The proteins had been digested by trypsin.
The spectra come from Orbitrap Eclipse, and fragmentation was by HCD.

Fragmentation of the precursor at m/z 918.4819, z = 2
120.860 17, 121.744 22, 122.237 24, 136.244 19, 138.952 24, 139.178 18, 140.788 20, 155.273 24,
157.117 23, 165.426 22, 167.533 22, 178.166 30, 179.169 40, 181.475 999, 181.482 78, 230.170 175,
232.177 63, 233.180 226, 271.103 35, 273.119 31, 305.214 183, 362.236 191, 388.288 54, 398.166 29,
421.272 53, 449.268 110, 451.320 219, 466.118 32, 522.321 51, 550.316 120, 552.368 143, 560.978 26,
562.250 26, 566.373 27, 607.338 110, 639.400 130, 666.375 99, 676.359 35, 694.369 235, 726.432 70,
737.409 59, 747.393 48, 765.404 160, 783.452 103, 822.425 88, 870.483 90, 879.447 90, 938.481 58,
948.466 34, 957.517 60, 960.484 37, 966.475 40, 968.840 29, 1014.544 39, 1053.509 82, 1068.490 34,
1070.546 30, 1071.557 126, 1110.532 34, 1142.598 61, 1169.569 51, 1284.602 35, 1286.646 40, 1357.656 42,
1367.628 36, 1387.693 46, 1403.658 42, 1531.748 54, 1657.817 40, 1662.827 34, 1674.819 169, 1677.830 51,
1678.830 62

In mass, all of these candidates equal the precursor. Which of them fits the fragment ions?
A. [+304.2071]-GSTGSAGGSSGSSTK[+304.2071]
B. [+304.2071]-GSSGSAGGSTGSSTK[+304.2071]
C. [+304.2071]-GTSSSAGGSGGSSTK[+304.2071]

[+304.2071]-GSTGSAGGSSGSSTK[+304.2071] (A). b and y ions matched to peaks: 24 for A, 11 for B and 11 for C.

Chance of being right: 99%
Peak assignments: 273.119 [int(GSAG)], 305.214 [intact tag], 362.236 [b(1)], 421.272 [a(2)], 449.268 [b(2)], 451.320 [y(1)], 522.321 [a(3)], 550.316 [b(3)], 552.368 [y(2)], 607.338 [b(4)], 639.400 [y(3)], 666.375 [a(5)], 676.359 [b(5)-H2O], 694.369 [b(5)], 726.432 [y(4)], 737.409 [a(6)], 747.393 [b(6)-H2O], 765.404 [b(6)], 783.452 [y(5)], 822.425 [b(7)], 870.483 [y(6)], 879.447 [b(8)], 938.481 [a(9)], 948.466 [b(9)-H2O], 957.517 [y(7)], 966.475 [b(9)], 1014.544 [y(8)], 1053.509 [b(10)], 1071.557 [y(9)], 1110.532 [b(11)], 1142.598 [y(10)], 1284.602 [b(13)], 1286.646 [y(12)], 1367.628 [b(14)-H2O], 1387.693 [y(13)]